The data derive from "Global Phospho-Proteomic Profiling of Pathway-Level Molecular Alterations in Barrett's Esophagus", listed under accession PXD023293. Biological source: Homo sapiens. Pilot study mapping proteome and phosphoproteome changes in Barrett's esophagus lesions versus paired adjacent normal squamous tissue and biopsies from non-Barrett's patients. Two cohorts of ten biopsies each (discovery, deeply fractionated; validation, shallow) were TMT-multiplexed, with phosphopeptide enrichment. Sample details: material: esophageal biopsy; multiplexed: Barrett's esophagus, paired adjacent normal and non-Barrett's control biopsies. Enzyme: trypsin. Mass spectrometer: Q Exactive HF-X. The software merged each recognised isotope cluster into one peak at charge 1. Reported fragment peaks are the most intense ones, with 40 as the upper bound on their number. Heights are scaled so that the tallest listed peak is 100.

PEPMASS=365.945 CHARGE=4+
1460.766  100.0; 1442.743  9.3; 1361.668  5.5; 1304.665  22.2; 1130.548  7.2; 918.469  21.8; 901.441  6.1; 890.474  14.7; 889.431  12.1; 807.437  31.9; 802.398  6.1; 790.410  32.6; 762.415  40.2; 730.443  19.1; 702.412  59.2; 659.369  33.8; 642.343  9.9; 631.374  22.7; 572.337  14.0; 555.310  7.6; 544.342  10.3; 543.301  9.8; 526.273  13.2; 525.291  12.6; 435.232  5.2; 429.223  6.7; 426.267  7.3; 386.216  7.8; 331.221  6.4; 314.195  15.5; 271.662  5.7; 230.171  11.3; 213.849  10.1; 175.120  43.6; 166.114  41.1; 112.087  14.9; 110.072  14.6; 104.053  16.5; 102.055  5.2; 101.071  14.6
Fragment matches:
imm Q 101.071
imm E 102.055
imm M 104.053
imm R-17 112.087
y2^2 166.114
y1 175.120
intact tag 230.171
y2-17 314.195
y2 331.221
b2-17 426.267
y3-17 429.223
y4-18 525.291
y4-17 526.273
y4 543.301
a3 544.342
b3-17 555.310
b3 572.337
a4 631.374
b4-17 642.343
b4 659.369
a5 762.415
b5 790.410
y6 802.398
y7 889.431
a6 890.474
b6-17 901.441
b6 918.469
b8 1130.548
parent 1460.766
Rank 1: (tmt)-RGESMQPN(deam)RR (prob. 0.99)
PTMs: a TMT 6/10/11-plex tag on the N-terminus and deamidation on N8
Elemental formula: C55[13C]4H102N21[15N]O19S
Theoretical neutral mass: 1459.7517 Da
Cleavages seen: 6 of 9
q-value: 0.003
Order taken from the database: R1-E3, P7-N8